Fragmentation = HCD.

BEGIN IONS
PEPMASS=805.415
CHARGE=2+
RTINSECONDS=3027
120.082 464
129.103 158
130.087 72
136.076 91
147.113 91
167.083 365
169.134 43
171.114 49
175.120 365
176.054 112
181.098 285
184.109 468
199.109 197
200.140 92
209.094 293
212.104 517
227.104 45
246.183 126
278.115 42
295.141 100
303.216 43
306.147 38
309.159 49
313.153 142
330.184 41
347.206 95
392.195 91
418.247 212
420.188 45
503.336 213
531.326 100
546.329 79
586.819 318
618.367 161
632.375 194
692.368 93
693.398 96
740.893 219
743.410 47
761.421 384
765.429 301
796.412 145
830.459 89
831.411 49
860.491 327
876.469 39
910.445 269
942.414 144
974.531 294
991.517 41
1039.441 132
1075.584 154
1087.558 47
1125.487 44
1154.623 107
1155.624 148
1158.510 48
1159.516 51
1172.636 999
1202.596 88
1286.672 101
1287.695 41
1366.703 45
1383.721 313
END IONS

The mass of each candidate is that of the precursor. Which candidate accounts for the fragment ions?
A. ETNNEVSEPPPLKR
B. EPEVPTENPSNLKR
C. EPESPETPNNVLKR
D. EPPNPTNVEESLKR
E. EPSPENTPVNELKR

Candidate D.

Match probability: 0.99
Fragment matches: 175.120 (y1) | 303.216 (y2) | 503.336 (y4) | 632.375 (y5) | 761.421 (y6) | 860.491 (y7) | 974.531 (y8) | 1075.584 (y9) | 1172.636 (y10) | 586.819 (y10(2+)) | 1286.672 (y11) | 1383.721 (y12) | 692.368 (y12(2+)) | 740.893 (y13(2+)) | 227.104 (b2) | 743.410 (y6-H2O) | 1154.623 (y10-H2O) | 1366.703 (y12-NH3) | 209.094 (b2-H2O) | 306.147 (b3-H2O) | 420.188 (b4-H2O) | 831.411 (b8-H2O) | 199.109 (a2) | 796.412 (prec-H2O(2+)) | 184.109 (internal-PN-CO) | 212.104 (internal-PN) | 295.141 (internal-NPT-H2O) | 309.159 (internal-PPN) | 313.153 (internal-NPT) | 1155.624 (y10-H2O+i)